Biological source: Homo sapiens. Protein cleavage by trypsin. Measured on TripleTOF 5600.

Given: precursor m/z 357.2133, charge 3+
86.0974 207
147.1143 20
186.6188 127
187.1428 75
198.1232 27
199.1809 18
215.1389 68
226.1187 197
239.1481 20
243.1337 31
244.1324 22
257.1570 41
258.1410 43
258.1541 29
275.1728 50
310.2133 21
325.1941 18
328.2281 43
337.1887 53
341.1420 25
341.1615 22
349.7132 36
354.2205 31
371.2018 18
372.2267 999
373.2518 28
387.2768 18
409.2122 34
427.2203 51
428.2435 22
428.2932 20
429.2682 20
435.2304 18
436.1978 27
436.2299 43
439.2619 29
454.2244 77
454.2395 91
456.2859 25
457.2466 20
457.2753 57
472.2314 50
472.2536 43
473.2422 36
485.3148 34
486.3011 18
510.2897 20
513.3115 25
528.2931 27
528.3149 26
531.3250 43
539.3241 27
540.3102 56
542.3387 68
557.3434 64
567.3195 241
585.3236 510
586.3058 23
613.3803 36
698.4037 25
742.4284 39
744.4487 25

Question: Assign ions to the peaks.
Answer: y3+ at 372.23 | b6+ at 585.32 | b6-H2O+ at 567.32 | immonium L/I at 86.10 | int(PQ) at 226.12 | y3++ at 186.62 | a2+ at 187.14 | y5+ at 542.34 | b2+ at 215.14 | b4+ at 457.28 | y2+ at 275.17 | b3+ at 328.23 | y2-NH3+ at 258.14 | y7+ at 742.43 | y6+ at 613.38 | y4+ at 485.31 | int(IE) at 243.13 | b4-H2O+ at 439.26 | b5+ at 528.29 | int(PQ-CO) at 198.12 | b7+ at 698.40 | y8++ at 428.24 | b3-H2O+ at 310.21 | y1+ at 147.11 | b5-H2O+ at 510.29

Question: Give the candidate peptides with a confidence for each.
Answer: TLIEAGLPQK [0.99]

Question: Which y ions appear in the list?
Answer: y1, y2, y3, y4, y5, y6, y7 and y8.

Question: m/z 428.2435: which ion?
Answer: The signal at m/z 428.2435 corresponds to y8++, namely the last 8 residues (IEAGLPQK), charge 2+.

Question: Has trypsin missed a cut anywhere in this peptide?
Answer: Zero missed sites.